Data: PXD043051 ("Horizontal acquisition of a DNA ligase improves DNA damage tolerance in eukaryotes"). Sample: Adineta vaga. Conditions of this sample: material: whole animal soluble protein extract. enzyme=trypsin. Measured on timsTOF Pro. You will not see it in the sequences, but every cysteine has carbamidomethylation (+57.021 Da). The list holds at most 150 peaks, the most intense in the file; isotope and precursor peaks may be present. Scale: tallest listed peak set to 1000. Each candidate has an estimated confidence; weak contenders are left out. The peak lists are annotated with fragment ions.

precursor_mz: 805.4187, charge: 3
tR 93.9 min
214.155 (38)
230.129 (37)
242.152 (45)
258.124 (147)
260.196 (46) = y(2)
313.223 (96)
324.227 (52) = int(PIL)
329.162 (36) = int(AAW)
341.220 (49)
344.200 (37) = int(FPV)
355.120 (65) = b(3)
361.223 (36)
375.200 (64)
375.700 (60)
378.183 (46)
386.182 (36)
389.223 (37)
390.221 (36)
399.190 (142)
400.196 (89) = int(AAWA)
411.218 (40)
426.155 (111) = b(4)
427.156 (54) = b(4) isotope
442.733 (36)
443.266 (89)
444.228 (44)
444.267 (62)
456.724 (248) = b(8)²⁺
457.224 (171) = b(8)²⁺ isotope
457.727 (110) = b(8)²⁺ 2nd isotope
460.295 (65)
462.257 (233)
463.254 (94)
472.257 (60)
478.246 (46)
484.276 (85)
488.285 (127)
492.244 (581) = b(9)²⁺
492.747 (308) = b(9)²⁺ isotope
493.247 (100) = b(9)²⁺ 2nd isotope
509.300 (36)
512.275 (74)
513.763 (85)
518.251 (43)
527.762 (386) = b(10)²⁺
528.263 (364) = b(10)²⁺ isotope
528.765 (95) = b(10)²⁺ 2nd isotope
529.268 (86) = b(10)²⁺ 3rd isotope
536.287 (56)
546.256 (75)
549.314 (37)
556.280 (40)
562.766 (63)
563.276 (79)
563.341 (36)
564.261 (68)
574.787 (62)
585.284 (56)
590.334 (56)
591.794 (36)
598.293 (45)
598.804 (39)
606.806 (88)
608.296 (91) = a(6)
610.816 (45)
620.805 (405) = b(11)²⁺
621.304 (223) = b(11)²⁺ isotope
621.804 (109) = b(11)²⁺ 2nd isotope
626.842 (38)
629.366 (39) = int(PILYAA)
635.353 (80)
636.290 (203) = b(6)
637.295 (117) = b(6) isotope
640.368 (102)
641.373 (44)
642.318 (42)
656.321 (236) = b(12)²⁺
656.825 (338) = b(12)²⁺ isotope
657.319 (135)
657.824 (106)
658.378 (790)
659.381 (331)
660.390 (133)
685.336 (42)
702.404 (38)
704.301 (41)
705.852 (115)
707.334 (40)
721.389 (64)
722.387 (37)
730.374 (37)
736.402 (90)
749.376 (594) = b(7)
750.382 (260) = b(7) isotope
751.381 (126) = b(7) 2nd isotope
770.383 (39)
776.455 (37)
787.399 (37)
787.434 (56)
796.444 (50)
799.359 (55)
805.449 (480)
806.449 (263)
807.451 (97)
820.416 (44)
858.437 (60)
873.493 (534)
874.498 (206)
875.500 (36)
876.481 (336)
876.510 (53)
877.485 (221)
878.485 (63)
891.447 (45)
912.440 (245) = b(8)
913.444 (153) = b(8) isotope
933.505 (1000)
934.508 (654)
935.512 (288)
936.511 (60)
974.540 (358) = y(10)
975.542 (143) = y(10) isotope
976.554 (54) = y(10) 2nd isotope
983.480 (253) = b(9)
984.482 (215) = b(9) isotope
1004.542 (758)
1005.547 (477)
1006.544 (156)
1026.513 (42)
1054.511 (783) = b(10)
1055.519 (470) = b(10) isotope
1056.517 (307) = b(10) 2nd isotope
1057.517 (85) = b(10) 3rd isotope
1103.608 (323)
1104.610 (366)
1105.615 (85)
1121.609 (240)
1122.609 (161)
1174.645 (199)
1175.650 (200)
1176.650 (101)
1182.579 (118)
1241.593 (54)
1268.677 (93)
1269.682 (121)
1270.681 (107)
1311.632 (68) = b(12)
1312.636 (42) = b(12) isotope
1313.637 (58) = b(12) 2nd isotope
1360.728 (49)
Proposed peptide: GHCAPILYAAWAEAGAFPVGDLK
Chance of being right: 90%
Modified residues: only the fixed ones; Elemental formula: C112H164N28O30S; Precursor mass error: +18.8 ppm; Backbone bonds with an ion: 11 of 22
Probable co-eluting peptide: AGLVFFTPNINIFR (2+, m/z 804.95): 242.152 (b(3)), 341.220 (b(4)), 488.285 (b(5)), 549.314 (y(4)), 635.353 (b(6)), 736.402 (b(7)), 873.493 (y(7)), 1121.609 (y(9)), 1268.677 (y(10))